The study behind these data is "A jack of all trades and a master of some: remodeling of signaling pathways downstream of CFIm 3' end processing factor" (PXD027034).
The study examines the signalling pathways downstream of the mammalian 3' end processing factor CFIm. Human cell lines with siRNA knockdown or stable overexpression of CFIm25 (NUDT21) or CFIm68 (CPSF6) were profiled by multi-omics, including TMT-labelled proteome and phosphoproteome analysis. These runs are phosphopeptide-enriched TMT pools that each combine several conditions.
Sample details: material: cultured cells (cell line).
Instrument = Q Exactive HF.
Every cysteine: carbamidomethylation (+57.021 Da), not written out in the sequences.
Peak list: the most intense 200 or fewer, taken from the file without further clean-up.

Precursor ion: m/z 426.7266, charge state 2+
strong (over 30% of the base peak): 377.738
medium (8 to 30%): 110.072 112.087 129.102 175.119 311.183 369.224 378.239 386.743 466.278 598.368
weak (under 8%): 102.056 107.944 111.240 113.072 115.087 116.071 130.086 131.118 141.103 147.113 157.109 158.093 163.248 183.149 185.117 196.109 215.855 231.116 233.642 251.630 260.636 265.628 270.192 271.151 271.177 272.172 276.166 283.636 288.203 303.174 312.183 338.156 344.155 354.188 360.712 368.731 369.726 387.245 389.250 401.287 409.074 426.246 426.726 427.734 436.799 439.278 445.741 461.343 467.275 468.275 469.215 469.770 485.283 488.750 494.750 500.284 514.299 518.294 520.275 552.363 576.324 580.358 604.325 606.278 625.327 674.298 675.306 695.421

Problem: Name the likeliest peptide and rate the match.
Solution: RS[Phospho]GALLR - 0.99

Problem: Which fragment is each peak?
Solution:
112.087: imm. R-NH3
157.109: y1-H2O
158.093: y1-NH3
175.119: y1
270.192: y2-H2O
271.177: y2-NH3
288.203: y2
354.188: b4-H3PO4
377.738: precursor-H3PO4++
378.239: precursor-H3PO4++ M+1
401.287: y3
426.726: precursor++
467.275: b5-H3PO4
468.275: b5-H3PO4 M+1
580.358: b6-H3PO4
598.368: y6-H3PO4

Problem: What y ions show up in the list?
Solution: y1, y2 and y3.